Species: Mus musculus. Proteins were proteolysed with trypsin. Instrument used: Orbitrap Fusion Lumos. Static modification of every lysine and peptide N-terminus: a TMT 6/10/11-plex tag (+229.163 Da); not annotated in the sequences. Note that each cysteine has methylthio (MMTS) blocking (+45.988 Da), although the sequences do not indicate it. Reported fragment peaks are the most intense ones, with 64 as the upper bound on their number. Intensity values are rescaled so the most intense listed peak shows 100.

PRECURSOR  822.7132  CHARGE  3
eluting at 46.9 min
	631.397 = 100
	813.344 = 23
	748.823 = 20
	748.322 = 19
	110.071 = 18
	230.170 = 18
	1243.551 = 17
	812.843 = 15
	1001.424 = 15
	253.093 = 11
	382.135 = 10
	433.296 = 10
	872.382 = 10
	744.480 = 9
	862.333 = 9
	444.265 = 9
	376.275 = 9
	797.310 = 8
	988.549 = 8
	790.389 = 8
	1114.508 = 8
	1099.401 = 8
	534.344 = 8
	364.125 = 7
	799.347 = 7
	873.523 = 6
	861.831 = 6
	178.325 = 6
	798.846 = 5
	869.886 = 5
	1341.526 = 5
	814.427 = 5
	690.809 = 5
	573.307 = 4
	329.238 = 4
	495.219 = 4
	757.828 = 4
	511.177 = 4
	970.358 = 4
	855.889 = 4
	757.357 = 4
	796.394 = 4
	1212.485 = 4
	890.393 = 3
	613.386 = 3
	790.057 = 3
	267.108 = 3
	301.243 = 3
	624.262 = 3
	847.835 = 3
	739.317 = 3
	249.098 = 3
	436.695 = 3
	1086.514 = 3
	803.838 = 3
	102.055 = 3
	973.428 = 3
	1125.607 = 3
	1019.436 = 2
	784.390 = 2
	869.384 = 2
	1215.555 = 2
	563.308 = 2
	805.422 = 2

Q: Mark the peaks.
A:
376.275	y1 +K
433.296	y2 +G
534.344	y3 +T
631.397	y4 +P
744.480	y5 +I
873.523	y6 +E
988.549	y7 +D
1125.607	y8 +H
563.308	y8^2+
329.238	b1 +V
444.265	b2 +D
573.307	b3 +E
970.358	b6 +S[+79.9663]DD
1099.401	b7 +E
1212.485	b8 +I
1341.526	b9 +E
797.310	b11^2+ +HD
861.831	b12^2+ +E
613.386	y4-H2O
757.357	b5-H3PO4
872.382	b6-H3PO4
1001.424	b7-H3PO4
1114.508	b8-H3PO4
1243.551	b9-H3PO4
690.809	b10-H3PO4^2+
748.322	b11-H3PO4^2+
812.843	b12-H3PO4^2+
869.384	b13-H3PO4^2+
301.243	a1
790.057	precursor-H3PO4^3+
249.098	internal EH-H2O
253.093	internal HD
267.108	internal EH
364.125	internal EHD-H2O
382.135	internal EHD
495.219	internal IEHD
511.177	internal EHDE
102.055	Imm-E
110.071	Imm-H
230.170	tag ion
748.823	b11-H3PO4^2+ isotope
790.389	precursor-H3PO4^3+ isotope
813.344	b12-H3PO4^2+ isotope
862.333	b12^2+ isotope

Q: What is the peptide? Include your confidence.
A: VDES[+79.9663]DDEIEHDEIPTGK
Confidence in the match: secure

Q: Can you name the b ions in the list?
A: b1, b2, b3, b6, b7, b8, b9, b11 and b12.

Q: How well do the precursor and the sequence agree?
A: m/z (calc) = 822.7157; error = -3.0 ppm.